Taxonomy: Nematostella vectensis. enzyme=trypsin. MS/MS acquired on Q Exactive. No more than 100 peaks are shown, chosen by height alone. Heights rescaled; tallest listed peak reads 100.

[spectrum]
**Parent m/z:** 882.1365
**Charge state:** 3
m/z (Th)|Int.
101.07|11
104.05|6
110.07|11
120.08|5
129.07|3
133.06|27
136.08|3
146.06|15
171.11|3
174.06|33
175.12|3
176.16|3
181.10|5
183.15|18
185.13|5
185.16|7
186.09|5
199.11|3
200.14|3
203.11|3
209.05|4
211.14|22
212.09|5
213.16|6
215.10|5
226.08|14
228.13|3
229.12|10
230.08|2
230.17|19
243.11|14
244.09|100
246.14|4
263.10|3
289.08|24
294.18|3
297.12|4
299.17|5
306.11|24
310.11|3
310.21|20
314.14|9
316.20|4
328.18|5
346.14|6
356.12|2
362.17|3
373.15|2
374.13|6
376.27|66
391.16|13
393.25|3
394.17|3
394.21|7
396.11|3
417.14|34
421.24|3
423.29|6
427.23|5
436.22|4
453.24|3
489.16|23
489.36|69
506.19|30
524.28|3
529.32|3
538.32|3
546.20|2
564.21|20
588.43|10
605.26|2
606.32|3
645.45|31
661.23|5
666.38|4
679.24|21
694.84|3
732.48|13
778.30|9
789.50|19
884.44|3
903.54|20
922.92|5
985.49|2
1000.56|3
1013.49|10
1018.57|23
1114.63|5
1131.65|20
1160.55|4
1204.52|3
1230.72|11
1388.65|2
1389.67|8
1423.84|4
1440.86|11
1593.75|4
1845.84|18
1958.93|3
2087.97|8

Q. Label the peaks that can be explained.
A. 376.27 (y1) | 489.36 (y2) | 588.43 (y3) | 645.45 (y4) | 732.48 (y5) | 789.50 (y6) | 903.54 (y7) | 1018.57 (y8) | 1131.65 (y9) | 1230.72 (y10) | 1440.86 (y12) | 1114.63 (y19^2) | 174.06 (b1) | 289.08 (b2) | 417.14 (b3) | 564.21 (b4) | 679.24 (b5) | 778.30 (b6) | 1204.52 (b10) | 1000.56 (y8-18) | 1423.84 (y12-17) | 546.20 (b4-18) | 661.23 (b5-18) | 146.06 (a1) | 183.15 (PI-28 internal) | 185.13 (IA internal) | 185.16 (VI-28 internal) | 186.09 (AN internal) | 211.14 (PI internal) | 213.16 (VI internal) | 215.10 (DV internal) | 229.12 (ID internal) | 230.08 (DN internal) | 243.11 (NQ internal) | 244.09 (DQ internal) | 263.10 (FD internal) | 299.17 (IAN internal) | 310.21 (PIV internal) | 314.14 (ANQ internal) | 328.18 (DVI internal) | 362.17 (FDV internal) | 391.16 (DQF internal) | 423.29 (PIVI internal) | 427.23 (IANQ internal) | 453.24 (NQPI internal) | 506.19 (DQFD internal) | 538.32 (PIVID internal) | 101.07 (Imm-Q) | 104.05 (Imm-M) | 120.08 (Imm-F) | 230.17 (cleaved tag)

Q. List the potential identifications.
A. (+42.01)-MDQFDVIANQPIVIDNGSGVIK(+229.16)
Match probability: 99%

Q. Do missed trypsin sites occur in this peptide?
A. No, none.